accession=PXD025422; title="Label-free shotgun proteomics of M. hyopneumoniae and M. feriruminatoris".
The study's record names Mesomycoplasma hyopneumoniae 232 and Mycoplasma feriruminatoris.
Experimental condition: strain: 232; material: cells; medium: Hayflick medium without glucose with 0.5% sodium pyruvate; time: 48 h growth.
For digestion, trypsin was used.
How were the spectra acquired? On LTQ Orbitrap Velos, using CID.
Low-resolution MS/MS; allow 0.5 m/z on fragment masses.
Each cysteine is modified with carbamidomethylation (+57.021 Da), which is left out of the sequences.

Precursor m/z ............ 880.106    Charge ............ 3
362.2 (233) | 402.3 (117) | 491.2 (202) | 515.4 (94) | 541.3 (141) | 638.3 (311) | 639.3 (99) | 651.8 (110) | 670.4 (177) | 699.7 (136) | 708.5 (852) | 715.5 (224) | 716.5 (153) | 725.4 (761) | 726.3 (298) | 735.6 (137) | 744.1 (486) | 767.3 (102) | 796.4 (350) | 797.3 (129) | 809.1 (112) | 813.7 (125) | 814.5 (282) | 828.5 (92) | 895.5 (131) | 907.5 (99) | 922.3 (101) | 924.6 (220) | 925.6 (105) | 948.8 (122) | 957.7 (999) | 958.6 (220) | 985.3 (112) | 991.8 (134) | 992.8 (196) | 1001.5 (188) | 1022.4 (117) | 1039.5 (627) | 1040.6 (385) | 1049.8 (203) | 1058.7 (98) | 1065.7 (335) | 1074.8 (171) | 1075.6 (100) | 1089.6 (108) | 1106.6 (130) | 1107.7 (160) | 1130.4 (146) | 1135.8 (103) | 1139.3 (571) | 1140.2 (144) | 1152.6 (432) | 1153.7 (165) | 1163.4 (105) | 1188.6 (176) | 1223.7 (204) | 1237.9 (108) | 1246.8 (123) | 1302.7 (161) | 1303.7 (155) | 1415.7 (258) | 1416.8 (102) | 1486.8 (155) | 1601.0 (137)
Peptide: ALENLENQYLNLALDQASFESQK (confident, 99%)
PTMs: none
Formula: C115H180N30O41
Calculated mass: 2637.2922 Da
Explained intensity: 71%
Cleavages seen: 14 of 22
Taxon: Mesomycoplasma hyopneumoniae
Precursor neutral mass: 2637.296 Da
Order not shown by the fragments: A1-E3, N4-L5, N7-L10, D15-Q16, S21-Q22
Matched peaks: y3 = 362.2, y4 = 491.2, b5 = 541.3, y5 = 638.3, y5 13C = 639.3, b11++ = 651.8, b6 = 670.4, b12++ = 708.5, y6 = 725.4, y6 13C = 726.3, b13++ = 744.1, y7 = 796.4, y7 13C = 797.3, b8-NH3 = 895.5, b16++ = 922.3, b17++ = 957.7, y17++ = 985.3, b18++ = 1001.5, y9 = 1039.5, y9 13C = 1040.6, y18++ = 1049.8, b19-H2O++ = 1065.7, b19++ = 1074.8, b20++ = 1139.3, y10 = 1152.6, y10 13C = 1153.7, y20++ = 1163.4, b10 = 1188.6, y11 = 1223.7, b22++ = 1246.8, b11 = 1302.7, b11 13C = 1303.7, b12 = 1415.7, b12 13C = 1416.8, b13 = 1486.8